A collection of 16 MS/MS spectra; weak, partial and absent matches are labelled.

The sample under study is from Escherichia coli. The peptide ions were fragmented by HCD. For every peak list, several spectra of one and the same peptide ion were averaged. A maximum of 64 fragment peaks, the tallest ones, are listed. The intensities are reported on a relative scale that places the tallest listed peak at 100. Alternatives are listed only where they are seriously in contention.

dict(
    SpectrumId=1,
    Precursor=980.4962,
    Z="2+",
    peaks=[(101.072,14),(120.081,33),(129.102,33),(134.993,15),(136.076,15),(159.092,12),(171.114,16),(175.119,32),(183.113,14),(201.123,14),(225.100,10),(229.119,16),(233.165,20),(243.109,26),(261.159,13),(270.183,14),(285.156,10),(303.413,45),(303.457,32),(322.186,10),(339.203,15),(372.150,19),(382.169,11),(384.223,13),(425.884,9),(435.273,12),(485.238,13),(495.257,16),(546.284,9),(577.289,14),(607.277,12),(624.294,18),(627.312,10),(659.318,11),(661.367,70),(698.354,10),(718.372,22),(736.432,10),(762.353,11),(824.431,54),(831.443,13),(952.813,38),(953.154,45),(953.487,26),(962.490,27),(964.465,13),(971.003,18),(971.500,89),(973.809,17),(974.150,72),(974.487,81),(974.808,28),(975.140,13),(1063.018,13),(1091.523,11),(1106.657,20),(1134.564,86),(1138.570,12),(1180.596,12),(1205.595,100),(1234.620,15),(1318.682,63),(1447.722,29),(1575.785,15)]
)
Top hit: IGVN(deam)QELAYFYPELFR
Confidence in the match: secure
Ions assigned:
1205.595	y9
971.500	y7
1134.564	y8
661.367	y5
1318.682	y10
824.431	y6
120.081	Imm-F
175.119	y1
1447.722	y11
953.487	y7-18
233.165	internal-LF-28
624.294	b6-18
171.114	b2
495.257	b5-18
136.076	Imm-Y
1575.785	y12
101.072	Imm-Q
270.183	b3
261.159	internal-LF
435.273	y3
322.186	y2

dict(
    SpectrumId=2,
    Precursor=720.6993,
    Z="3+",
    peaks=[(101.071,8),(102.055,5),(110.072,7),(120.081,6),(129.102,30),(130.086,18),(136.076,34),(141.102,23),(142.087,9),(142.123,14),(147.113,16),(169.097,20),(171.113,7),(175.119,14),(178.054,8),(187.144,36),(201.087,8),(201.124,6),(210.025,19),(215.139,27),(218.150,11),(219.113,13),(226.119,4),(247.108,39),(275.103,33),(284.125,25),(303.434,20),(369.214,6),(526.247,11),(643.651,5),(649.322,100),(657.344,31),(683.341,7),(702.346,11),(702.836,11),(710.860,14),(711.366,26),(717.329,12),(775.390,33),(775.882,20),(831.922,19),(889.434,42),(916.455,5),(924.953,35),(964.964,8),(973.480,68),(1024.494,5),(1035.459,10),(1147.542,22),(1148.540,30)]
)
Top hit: ITPADLEQNQQARYWQAK
Confidence in the match: probable
Ions assigned:
649.322	y16(3+)
973.480	y16(2+)
889.434	y14(2+)
187.144	a2
924.953	y15(2+)
136.076	Imm-Y
129.102	y1-18
215.139	b2
284.125	internal-PAD
831.922	y13(2+)
130.086	y1-17
147.113	y1
710.860	y11(2+)
218.150	y2
526.247	internal-PADLE
702.836	y11-17(2+) isotope
702.346	y11-17(2+)
101.071	Imm-Q
964.964	y16-17(2+)
201.124	y2-17
102.055	Imm-E

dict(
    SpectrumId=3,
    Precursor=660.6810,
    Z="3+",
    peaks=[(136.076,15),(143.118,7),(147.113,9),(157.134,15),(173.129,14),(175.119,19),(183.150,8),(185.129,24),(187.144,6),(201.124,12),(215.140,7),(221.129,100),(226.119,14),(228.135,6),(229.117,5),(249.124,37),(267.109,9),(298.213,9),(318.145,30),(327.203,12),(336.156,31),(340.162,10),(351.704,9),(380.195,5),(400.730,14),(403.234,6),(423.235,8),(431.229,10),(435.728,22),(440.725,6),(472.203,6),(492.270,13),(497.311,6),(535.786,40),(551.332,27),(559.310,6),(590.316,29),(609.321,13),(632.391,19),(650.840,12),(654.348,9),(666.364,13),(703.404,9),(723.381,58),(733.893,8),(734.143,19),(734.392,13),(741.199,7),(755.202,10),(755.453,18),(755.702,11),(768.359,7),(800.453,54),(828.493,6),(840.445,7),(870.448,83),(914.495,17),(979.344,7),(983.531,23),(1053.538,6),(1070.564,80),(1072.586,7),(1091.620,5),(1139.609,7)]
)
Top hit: IAIAAGIDDPQN(deam)PIGTDAVK
Confidence in the match: probable
Ions assigned:
800.453	y8
590.316	y6
185.129	b2
157.134	a2
400.730	y8(2+)
703.404	y7
298.213	b3
147.113	y1
840.445	b9
497.311	b6

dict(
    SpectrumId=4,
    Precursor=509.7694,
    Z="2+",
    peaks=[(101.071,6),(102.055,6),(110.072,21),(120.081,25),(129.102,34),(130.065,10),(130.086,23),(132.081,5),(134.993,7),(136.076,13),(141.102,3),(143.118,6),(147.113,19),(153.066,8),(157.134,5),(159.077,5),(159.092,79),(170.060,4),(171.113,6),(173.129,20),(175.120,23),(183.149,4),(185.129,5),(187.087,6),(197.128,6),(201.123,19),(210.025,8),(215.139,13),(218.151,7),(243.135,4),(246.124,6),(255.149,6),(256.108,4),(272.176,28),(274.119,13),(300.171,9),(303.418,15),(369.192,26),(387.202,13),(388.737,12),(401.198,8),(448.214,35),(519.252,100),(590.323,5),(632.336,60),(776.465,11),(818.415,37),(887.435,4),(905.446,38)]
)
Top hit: ISWIAGSER
Confidence in the match: secure
Ions assigned:
519.252	y5
159.092	Imm-W
632.336	y6
905.446	y8
818.415	y7
448.214	y4
272.176	internal-WI-28
369.192	b3-18
175.120	y1
173.129	a2
201.123	b2
387.202	b3
274.119	internal-SW
300.171	internal-WI
401.198	y7-17(2+)
102.055	Imm-E
246.124	internal-SW-28
185.129	internal-IA
157.134	internal-IA-28
887.435	y8-18
256.108	internal-SW-18

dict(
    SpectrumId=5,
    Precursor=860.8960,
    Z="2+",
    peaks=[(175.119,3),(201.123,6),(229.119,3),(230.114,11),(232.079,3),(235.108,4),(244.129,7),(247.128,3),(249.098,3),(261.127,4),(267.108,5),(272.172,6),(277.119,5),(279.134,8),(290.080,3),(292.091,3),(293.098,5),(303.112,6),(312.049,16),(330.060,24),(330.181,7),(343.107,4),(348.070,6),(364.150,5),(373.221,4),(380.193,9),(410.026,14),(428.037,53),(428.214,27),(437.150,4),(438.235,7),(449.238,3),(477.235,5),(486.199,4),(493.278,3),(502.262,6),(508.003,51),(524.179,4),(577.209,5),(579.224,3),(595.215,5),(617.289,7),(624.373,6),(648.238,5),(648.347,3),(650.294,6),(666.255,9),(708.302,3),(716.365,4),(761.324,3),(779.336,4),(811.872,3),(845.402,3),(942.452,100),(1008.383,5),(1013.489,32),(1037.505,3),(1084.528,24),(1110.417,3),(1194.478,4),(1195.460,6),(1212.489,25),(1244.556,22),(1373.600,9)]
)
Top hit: ISFEC(cam)AAPEVDETPR
Confidence in the match: secure
Ions assigned:
942.452	y8
1013.489	y9
1084.528	y10
1244.556	y11
1373.600	y12
330.181	b3-18
617.289	y5
201.123	b2
303.112	internal-C(cam)AA
502.262	y4
272.172	y2
477.235	b4
364.150	internal-SFE
779.336	b7
437.150	internal-FEC(cam)
373.221	y3
524.179	internal-SFEC(cam)
175.119	y1
708.302	b6
845.402	y7
761.324	b7-18
449.238	a4

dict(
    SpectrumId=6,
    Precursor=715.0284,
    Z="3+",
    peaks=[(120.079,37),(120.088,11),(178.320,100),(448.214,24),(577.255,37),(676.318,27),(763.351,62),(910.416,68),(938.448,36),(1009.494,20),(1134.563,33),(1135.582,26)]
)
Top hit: KFLETFDGPVVFSVESEGR
Confidence in the match: probable
Ions assigned:
910.416	y8
763.351	y7
120.079	Imm-F
577.255	y5
938.448	b8
1134.563	b10
676.318	y6
1135.582	b10 isotope
448.214	y4
1009.494	y9

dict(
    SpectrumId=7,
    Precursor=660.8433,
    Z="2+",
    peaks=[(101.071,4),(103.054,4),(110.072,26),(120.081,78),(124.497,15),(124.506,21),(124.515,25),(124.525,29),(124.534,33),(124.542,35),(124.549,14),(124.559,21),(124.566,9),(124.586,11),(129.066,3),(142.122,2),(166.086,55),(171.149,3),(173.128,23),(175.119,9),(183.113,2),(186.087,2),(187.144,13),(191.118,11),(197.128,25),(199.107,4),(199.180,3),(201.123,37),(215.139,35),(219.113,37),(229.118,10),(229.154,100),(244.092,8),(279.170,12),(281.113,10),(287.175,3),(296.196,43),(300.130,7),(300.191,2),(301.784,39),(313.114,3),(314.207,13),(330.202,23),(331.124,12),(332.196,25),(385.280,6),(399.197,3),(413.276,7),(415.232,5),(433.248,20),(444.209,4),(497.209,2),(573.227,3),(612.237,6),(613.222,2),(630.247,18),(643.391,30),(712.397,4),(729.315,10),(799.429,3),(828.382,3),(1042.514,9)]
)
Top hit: ITVVGGGQSGADLF
Confidence in the match: secure
Ions assigned:
120.081	Imm-F
166.086	y1
296.196	b3-18
215.139	b2
197.128	b2-18
314.207	b3
187.144	a2
331.124	internal-SGAD
279.170	y2
1042.514	b12
244.092	internal-GAD
413.276	b4
300.130	internal-GGGQ
385.280	a4
101.071	Imm-Q
712.397	b8
799.429	b9
300.191	internal-TVV

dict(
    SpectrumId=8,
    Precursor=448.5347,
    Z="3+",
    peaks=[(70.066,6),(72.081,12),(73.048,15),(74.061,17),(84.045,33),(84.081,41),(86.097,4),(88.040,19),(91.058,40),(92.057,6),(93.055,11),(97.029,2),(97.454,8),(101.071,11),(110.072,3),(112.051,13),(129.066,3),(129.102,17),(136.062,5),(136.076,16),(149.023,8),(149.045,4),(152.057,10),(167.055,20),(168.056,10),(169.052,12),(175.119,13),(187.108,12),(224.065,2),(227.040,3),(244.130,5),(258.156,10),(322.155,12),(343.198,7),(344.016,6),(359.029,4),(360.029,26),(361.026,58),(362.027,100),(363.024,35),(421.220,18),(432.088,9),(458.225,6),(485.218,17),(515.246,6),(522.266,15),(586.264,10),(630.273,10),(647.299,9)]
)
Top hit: KDVDGDQTYM(ox)R
Confidence in the match: secure
Ions assigned:
84.081	Imm-K-17
84.045	Imm-Q-17
88.040	Imm-D
421.220	y3-64
485.218	y3
74.061	Imm-T
136.076	Imm-Y
522.266	y4-64
175.119	y1
72.081	Imm-V
322.155	y2
101.071	Imm-Q
586.264	y4
258.156	y2-64
630.273	b6
343.198	b3
458.225	b4
515.246	b5
244.130	b2

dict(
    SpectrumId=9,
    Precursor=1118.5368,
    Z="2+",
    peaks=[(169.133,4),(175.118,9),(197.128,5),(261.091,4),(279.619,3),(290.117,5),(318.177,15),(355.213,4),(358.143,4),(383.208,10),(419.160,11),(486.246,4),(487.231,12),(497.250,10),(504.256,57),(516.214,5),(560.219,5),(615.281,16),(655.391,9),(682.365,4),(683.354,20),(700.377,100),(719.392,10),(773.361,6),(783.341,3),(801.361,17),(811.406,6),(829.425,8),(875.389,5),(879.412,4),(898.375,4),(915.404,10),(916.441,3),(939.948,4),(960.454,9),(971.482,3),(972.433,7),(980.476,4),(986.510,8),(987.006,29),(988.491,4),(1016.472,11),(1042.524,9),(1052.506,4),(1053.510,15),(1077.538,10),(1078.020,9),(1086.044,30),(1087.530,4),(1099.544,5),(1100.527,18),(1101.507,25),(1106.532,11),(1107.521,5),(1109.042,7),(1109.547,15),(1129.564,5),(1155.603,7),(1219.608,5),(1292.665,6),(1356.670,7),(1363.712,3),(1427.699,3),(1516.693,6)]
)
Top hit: IYQSTTN(deam)AHINTGDGVGM(ox)AIR
Confidence in the match: favoured
Could also be: IYQSTTNAHIN(deam)TGDGVGM(ox)AIR (outside chance)
Localization is not certain.
Ions assigned for the first candidate:
1109.547	parent-18(2+)
1053.510	y20-17(2+)
1106.532	y11
719.392	y7
655.391	y7-64
1042.524	y11-64
175.118	y1
1356.670	y13
1155.603	y12-64
1292.665	y13-64
1219.608	y12
1107.521	y11 isotope
980.476	y19(2+)
1363.712	y14-64
1427.699	y14
916.441	y18(2+)
971.482	y19-18(2+)

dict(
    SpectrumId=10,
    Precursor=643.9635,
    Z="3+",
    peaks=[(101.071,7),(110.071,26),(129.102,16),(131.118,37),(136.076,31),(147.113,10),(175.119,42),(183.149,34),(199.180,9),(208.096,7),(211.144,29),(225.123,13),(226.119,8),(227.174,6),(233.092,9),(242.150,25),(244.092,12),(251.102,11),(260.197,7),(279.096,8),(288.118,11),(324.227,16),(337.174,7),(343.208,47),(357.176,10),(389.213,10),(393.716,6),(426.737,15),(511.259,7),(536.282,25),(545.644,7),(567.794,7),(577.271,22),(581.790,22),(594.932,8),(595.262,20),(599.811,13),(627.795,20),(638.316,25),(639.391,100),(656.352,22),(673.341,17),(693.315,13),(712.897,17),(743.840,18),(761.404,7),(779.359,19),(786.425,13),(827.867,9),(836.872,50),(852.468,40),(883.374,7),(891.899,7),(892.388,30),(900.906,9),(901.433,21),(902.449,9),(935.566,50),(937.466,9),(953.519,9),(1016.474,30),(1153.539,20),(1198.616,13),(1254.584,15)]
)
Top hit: IQDATM(ox)THDDLHFVDR
Confidence in the match: secure
Ions assigned:
175.119	y1
1016.474	y8
110.071	Imm-H
242.150	b2
536.282	y4
577.271	y9(2+)
627.795	y10(2+)
1153.539	y9
673.341	y5
1254.584	y10
786.425	y6
225.123	b2-17
288.118	internal-DAT
357.176	b3
389.213	y3
101.071	Imm-Q
337.174	y5(2+)
393.716	y6(2+)

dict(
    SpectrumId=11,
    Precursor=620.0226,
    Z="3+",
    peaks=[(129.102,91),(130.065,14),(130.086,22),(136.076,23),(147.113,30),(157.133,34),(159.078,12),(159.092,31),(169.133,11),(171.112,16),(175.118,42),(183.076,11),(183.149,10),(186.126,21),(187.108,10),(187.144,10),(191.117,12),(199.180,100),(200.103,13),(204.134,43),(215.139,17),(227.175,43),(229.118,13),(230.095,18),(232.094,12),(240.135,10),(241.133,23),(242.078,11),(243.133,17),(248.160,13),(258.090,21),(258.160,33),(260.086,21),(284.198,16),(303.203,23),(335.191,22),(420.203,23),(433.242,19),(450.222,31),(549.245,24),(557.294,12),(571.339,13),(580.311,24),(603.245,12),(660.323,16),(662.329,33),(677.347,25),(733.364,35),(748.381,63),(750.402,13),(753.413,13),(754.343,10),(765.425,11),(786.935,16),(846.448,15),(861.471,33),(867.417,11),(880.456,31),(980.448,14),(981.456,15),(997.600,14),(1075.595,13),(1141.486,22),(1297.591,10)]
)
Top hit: IIAEKLDTLLAQVDSTK
Confidence in the match: secure
Ions assigned:
199.180	a2
129.102	y1-18
748.381	y7
227.175	b2
861.471	y8
159.092	y3-18(2+)
450.222	y4
147.113	y1
677.347	y6
335.191	y3
130.086	y1-17
660.323	y6-17
997.600	b9
248.160	y2
1075.595	y10

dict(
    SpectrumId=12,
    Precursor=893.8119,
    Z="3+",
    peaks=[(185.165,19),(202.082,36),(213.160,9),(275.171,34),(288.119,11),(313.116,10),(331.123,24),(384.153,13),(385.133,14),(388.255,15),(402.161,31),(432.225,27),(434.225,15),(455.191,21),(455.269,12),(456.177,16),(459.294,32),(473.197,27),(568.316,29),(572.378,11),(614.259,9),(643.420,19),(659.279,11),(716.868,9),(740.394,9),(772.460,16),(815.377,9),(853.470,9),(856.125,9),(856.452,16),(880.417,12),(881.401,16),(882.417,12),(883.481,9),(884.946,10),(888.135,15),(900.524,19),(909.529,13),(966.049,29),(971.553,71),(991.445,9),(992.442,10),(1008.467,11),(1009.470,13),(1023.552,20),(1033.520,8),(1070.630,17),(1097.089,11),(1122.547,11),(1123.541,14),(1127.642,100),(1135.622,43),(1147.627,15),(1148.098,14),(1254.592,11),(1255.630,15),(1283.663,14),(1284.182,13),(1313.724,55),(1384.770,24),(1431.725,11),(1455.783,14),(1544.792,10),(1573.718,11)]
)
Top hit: IGGSATFN(deam)GREILNLPEHELNKLR
Confidence in the match: probable
Ions assigned:
1135.622	y9
202.082	internal-GGS
966.049	y16(2+)
568.316	y9(2+)
1023.552	y17(2+)
643.420	y5
772.460	y6
856.452	y23(3+) isotope
1147.627	y19(2+)
888.135	parent-17(3+)
1283.663	y23(2+)
1123.541	b21-18(2+)
909.529	y7
1284.182	y23(2+) isotope
455.269	y7(2+)
1431.725	b14
1097.089	y18(2+)
1544.792	b15
856.125	y23(3+)

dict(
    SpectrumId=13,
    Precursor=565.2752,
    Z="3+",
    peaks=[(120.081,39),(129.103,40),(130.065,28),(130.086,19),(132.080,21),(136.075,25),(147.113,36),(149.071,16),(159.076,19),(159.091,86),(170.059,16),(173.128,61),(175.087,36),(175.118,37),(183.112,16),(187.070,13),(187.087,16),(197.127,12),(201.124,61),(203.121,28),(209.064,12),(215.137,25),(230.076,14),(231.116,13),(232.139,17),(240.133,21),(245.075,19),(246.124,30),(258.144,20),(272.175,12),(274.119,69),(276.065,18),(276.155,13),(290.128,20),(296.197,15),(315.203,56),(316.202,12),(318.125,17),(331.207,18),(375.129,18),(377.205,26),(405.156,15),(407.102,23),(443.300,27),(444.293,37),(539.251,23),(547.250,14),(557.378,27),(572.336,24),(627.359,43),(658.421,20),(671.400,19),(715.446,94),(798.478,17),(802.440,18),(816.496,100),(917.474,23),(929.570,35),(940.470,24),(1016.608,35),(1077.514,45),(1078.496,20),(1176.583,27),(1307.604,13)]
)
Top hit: ISWMVC(cam)DMVEKPAK
Confidence in the match: secure
Ions assigned:
159.091	Imm-W
173.128	a2
201.124	b2
315.203	y3
1077.514	y9
129.103	y1-18
147.113	y1
1176.583	y10
443.300	y4
572.336	y5
917.474	y8
407.102	internal-C(cam)DM
539.251	y9(2+)
671.400	y6
130.086	y1-17
802.440	y7
375.129	internal-VC(cam)D
183.112	b2-18
405.156	internal-SWM
1307.604	y11
316.202	y3 isotope

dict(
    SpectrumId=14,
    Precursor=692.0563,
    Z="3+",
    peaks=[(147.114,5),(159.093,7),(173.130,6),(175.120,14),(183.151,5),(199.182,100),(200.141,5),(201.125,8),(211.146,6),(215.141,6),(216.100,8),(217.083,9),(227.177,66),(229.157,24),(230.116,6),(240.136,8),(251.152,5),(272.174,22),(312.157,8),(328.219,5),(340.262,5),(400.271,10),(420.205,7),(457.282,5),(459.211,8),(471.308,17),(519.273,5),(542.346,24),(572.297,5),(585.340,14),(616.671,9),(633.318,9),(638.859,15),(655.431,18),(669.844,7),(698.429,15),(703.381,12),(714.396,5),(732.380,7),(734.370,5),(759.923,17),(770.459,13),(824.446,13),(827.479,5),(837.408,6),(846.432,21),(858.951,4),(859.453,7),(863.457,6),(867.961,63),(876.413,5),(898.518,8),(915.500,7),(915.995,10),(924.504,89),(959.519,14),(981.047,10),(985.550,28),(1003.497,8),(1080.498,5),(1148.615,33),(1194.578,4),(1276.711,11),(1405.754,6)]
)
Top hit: IIISELEKYSQDLAAKPR
Confidence in the match: secure
Ions assigned:
199.182	a2
924.504	y16(2+)
227.177	b2
867.961	y15(2+)
1148.615	y10
985.550	y9
542.346	y5
272.174	y2
655.431	y6
471.308	y4
759.923	y13(2+)
638.859	y11(2+)
175.120	y1
770.459	y7
824.446	y14(2+)
703.381	y12(2+)
1276.711	y11
981.047	y17(2+)
400.271	y3
915.995	y16-17(2+)
616.671	y16(3+)
217.083	internal-SE
898.518	y8
459.211	internal-SELE
216.100	internal-SQ
201.125	internal-IS
915.500	y16-18(2+)
859.453	y15-17(2+)
1405.754	y12
173.130	internal-IS-28
340.262	b3
328.219	y6(2+)
200.141	internal-AK
858.951	y15-18(2+)

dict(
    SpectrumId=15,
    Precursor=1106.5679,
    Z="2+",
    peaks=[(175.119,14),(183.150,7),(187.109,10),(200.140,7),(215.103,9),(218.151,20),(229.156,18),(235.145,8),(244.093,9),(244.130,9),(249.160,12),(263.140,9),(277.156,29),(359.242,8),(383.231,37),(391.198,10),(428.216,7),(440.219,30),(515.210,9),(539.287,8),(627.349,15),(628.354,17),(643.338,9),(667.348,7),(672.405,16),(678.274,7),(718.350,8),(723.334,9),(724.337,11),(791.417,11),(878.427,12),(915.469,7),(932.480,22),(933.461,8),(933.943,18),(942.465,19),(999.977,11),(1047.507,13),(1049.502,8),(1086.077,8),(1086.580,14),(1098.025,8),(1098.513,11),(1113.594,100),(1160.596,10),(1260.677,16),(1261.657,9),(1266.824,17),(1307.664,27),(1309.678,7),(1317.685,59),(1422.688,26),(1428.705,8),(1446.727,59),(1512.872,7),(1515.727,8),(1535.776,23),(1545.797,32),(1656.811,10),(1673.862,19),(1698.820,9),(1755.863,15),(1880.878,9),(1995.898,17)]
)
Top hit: IYYVQVEGFPTQDAIEALR
Confidence in the match: secure
Ions assigned:
1113.594	y10
1317.685	y12
1446.727	y13
1545.797	y14
440.219	b3
277.156	b2
1673.862	y15
672.405	y6
175.119	y1
878.427	b7-17
249.160	a2
391.198	internal-YVQ
263.140	internal-YV
244.093	internal-QD
359.242	y3
539.287	b4
235.145	internal-YV-28
1428.705	y13-18
667.348	b5
428.216	internal-QDAI

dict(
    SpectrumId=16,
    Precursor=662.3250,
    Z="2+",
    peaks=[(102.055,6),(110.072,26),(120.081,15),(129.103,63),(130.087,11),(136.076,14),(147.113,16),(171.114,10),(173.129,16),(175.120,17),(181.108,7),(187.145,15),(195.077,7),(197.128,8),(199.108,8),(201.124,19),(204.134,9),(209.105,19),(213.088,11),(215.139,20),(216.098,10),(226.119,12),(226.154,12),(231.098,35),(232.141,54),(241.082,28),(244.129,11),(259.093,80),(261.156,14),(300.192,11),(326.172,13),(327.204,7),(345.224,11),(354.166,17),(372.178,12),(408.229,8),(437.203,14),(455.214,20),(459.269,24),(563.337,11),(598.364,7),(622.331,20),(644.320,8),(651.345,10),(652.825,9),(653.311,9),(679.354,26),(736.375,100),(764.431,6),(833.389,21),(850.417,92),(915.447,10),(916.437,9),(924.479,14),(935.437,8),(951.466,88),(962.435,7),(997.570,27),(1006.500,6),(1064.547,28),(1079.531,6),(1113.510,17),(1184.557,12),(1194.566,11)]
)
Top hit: KDDAELTAAFN(deam)K
Confidence in the match: probable
Ions assigned:
129.103	y1-18
147.113	y1
120.081	Imm-F
226.119	b2-18
130.087	y1-17
244.129	b2
915.447	b9
653.311	parent-18(2+)
916.437	b9 isotope
102.055	Imm-E